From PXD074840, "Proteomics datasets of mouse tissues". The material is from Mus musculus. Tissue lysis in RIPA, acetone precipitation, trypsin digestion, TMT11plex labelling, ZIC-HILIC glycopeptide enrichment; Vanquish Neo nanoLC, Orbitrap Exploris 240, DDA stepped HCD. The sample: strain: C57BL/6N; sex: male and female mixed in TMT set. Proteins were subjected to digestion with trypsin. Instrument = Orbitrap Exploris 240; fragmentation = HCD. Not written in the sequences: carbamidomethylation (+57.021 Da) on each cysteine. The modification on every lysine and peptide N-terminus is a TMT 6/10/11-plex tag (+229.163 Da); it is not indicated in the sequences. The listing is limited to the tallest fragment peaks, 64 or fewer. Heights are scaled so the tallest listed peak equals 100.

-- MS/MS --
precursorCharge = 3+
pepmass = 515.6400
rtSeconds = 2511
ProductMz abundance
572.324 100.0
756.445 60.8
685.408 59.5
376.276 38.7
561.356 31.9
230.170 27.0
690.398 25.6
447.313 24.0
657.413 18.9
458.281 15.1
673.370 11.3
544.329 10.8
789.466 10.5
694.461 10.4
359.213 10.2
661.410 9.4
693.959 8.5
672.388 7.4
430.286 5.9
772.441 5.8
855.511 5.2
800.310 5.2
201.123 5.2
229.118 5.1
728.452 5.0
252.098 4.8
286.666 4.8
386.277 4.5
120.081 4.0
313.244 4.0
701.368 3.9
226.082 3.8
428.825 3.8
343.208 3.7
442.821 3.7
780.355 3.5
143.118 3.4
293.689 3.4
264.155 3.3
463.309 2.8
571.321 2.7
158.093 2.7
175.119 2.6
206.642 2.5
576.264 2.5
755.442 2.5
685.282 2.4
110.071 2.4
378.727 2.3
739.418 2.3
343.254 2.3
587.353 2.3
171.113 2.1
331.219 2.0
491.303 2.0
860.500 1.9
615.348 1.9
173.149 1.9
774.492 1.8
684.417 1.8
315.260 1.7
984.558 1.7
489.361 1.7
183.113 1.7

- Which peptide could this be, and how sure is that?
  EVNLAVENAK
P(correct): 0.99

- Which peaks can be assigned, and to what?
  143.118 -> int AV-CO, 171.113 -> int AV, 201.123 -> int VE-CO, 229.118 -> int VE, 230.170 -> cleaved tag, 331.219 -> a1, 359.213 -> b1, 376.276 -> y1, 430.286 -> a2, 447.313 -> y2, 458.281 -> b2, 561.356 -> y3, 572.324 -> b3, 657.413 -> a4, 672.388 -> y4-H2O, 673.370 -> y4-NH3, 685.408 -> b4, 690.398 -> y4, 728.452 -> a5, 739.418 -> b5-NH3, 756.445 -> b5, 772.441 -> y5-NH3, 789.466 -> y5, 855.511 -> b6, 860.500 -> y6, 984.558 -> b7